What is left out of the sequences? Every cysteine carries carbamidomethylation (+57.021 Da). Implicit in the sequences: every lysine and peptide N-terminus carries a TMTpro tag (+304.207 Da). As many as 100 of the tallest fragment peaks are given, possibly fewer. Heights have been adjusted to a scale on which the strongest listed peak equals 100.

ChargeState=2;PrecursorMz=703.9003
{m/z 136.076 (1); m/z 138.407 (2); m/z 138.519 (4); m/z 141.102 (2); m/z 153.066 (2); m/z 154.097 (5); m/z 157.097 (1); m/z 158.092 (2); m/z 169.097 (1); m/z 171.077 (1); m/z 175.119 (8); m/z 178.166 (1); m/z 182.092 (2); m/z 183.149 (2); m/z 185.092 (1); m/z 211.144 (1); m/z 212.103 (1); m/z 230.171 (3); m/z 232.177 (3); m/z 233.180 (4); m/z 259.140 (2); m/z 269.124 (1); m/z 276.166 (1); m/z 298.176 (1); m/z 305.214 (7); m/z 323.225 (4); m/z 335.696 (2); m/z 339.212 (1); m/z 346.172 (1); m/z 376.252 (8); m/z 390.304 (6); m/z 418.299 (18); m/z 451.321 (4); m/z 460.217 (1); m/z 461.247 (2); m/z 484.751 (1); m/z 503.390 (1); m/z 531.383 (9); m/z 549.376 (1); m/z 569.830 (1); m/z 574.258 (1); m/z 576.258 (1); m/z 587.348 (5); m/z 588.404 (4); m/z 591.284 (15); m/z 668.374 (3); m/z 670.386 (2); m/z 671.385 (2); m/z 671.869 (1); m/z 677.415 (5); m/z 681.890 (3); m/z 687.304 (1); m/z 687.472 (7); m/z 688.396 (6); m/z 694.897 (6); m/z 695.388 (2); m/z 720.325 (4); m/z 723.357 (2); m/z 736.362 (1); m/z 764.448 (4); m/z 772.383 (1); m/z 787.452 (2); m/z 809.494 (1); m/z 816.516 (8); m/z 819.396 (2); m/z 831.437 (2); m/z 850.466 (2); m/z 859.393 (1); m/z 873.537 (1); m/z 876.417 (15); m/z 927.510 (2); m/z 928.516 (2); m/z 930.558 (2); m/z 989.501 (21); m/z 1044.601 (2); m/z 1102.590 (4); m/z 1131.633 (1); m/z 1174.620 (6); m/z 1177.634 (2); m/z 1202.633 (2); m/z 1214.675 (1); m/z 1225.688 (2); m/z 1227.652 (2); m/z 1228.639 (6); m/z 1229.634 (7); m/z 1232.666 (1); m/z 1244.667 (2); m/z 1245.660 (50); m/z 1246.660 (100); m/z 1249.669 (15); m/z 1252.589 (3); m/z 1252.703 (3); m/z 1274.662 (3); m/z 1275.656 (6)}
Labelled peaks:
mz,ion
158.092,y1-NH3
175.119,y1
259.140,y2-NH3
276.166,y2
305.214,intact tag
346.172,y3-NH3
390.304,a1
418.299,b1
460.217,y4-NH3
503.390,a2
531.383,b2
574.258,y6-NH3
588.404,b3
591.284,y6
687.472,b4
694.897,precursor-H2O++
695.388,precursor-NH3++
720.325,y7
816.516,b5
819.396,y8
859.393,y9-NH3
873.537,b6
876.417,y9
930.558,b7
989.501,y10
1044.601,b8
1131.633,b9
1214.675,b10-H2O
Best hit: LIGVEGGNSTR [99%]
Theoretical neutral mass: 1405.7850 Da | Mass error: +0.8 ppm | Bond coverage: 10 of 10 | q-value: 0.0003 | Measured neutral mass: 1405.786 Da | Cleavage: one end was not made by the enzyme | Residues the ladder does not order: none

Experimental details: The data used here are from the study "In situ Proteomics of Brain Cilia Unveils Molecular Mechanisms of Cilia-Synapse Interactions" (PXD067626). Species sampled: Mus musculus. Experimental condition: extract: streptavidin-enriched biotinylated proteins; fraction: fraction 6. Cleavage enzyme: trypsin. Fragmentation technique: HCD.